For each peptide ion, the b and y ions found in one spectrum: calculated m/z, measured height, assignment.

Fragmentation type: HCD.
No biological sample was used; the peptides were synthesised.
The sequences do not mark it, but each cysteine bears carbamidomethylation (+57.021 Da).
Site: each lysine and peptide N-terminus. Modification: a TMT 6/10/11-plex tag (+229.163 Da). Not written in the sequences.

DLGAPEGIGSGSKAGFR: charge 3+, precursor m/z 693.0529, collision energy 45
• 175.12 — 41 = y1+
• 322.19 — 4 = y2+
• 345.20 — 76 = b1+
• 379.21 — 8 = y3+
• 450.25 — 12 = y4+
• 458.28 — 25 = b2+
• 476.28 — 2 = y7++
• 515.30 — 81 = b3+
• 548.31 — 6 = y9++
• 586.34 — 100 = b4+
• 604.85 — 3 = y10++
• 633.36 — 11 = y11++
• 683.39 — 5 = b5+
• 697.88 — 3 = y12++
• 746.41 — 14 = y13++
• 781.93 — 2 = y14++
• 812.44 — 16 = b6+
• 814.46 — 3 = b13++
• 869.46 — 25 = b7+
• 951.56 — 4 = y7+
• 1038.59 — 5 = y8+
• 1095.61 — 23 = y9+
• 1208.69 — 4 = y10+
• 1265.72 — 13 = y11+
• 1394.76 — 4 = y12+
• 1491.81 — 11 = y13+

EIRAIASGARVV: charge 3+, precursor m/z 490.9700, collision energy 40
• 118.09 — 10 = y1+
• 217.15 — 10 = y2+
• 314.70 — 46 = b3++
• 350.22 — 8 = b4++
• 359.21 — 54 = b1+
• 373.26 — 4 = y3+
• 406.76 — 8 = b5++
• 442.28 — 6 = b6++
• 444.29 — 10 = y4+
• 472.30 — 29 = b2+
• 485.80 — 15 = b7++
• 500.31 — 21 = y10++
• 501.31 — 27 = y5+
• 514.31 — 56 = b8++
• 549.83 — 40 = b9++
• 556.85 — 56 = y11++
• 588.35 — 54 = y6+
• 628.40 — 4 = b3+
• 659.38 — 100 = y7+
• 772.47 — 21 = y8+
• 843.50 — 29 = y9+
• 1098.65 — 4 = b9+

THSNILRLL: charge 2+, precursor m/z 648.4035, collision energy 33
• 245.19 — 8 = y2+
• 331.22 — 33 = b1+
• 335.18 — 19 = b4++
• 391.72 — 46 = b5++
• 401.29 — 10 = y3+
• 448.26 — 8 = b6++
• 468.28 — 15 = b2+
• 483.30 — 14 = y8++
• 514.37 — 8 = y4+
• 526.31 — 100 = b7++
• 582.86 — 42 = b8++
• 669.35 — 15 = b4+
• 741.50 — 12 = y6+
• 782.44 — 17 = b5+
• 828.53 — 22 = y7+
• 895.52 — 18 = b6+
• 965.59 — 44 = y8+

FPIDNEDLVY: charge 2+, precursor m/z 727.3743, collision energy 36
• 182.08 — 11 = y1+
• 281.15 — 5 = y2+
• 377.24 — 29 = b1+
• 474.29 — 4 = b2+
• 587.38 — 40 = b3+
• 702.40 — 35 = b4+
• 816.45 — 17 = b5+
• 945.49 — 6 = b6+
• 1060.51 — 100 = b7+
• 1173.60 — 10 = b8+

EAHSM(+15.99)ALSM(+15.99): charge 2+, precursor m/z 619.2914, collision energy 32
• 166.05 — 10 = y1+
• 253.09 — 23 = y2+
• 327.67 — 8 = b4++
• 359.21 — 2 = b1+
• 366.17 — 4 = y3+
• 401.19 — 46 = b5++
• 430.25 — 4 = b2+
• 436.71 — 100 = b6++
• 437.21 — 22 = y4+
• 493.25 — 23 = b7++
• 536.77 — 13 = b8++
• 567.31 — 14 = b3+
• 654.34 — 8 = b4+
• 801.38 — 6 = b5+
• 872.41 — 10 = b6+
• 985.50 — 10 = b7+
• 1072.53 — 2 = b8+

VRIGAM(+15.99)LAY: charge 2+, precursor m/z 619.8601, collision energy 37
• 182.08 — 95 = y1+
• 253.12 — 57 = y2+
• 328.23 — 8 = b4++
• 329.24 — 10 = b1+
• 363.74 — 22 = b5++
• 366.20 — 3 = y3+
• 437.26 — 100 = b6++
• 485.34 — 10 = b2+
• 493.80 — 48 = b7++
• 529.32 — 44 = b8++
• 655.45 — 8 = b4+
• 726.48 — 30 = b5+
• 873.52 — 27 = b6+
• 986.60 — 8 = b7+

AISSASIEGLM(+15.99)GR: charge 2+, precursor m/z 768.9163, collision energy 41
• 175.12 — 30 = y1+
• 232.14 — 28 = y2+
• 301.21 — 100 = b1+
• 414.29 — 45 = b2+
• 501.32 — 25 = b3+
• 549.28 — 3 = y5+
• 588.36 — 27 = b4+
• 659.39 — 35 = b5+
• 746.42 — 67 = b6+
• 859.51 — 17 = b7+
• 988.55 — 20 = b8+
• 1045.57 — 28 = b9+
• 1158.66 — 4 = b10+

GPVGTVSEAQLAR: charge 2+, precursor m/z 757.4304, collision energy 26
• 175.12 — 88 = y1+
• 246.16 — 10 = y2+
• 287.19 — 99 = b1+
• 359.24 — 10 = y3+
• 384.24 — 6 = b2+
• 483.31 — 50 = b3+
• 487.30 — 6 = y4+
• 540.33 — 19 = b4+
• 558.34 — 100 = y5+
• 614.34 — 22 = y12++
• 641.38 — 22 = b5+
• 687.38 — 7 = y6+
• 740.45 — 37 = b6+
• 774.41 — 24 = y7+
• 827.48 — 16 = b7+
• 873.48 — 16 = y8+
• 956.53 — 64 = b8+
• 974.53 — 11 = y9+
• 1027.56 — 18 = b9+
• 1031.55 — 36 = y10+
• 1130.62 — 5 = y11+
• 1155.62 — 24 = b10+
• 1227.67 — 49 = y12+
• 1268.70 — 17 = b11+
• 1339.74 — 34 = b12+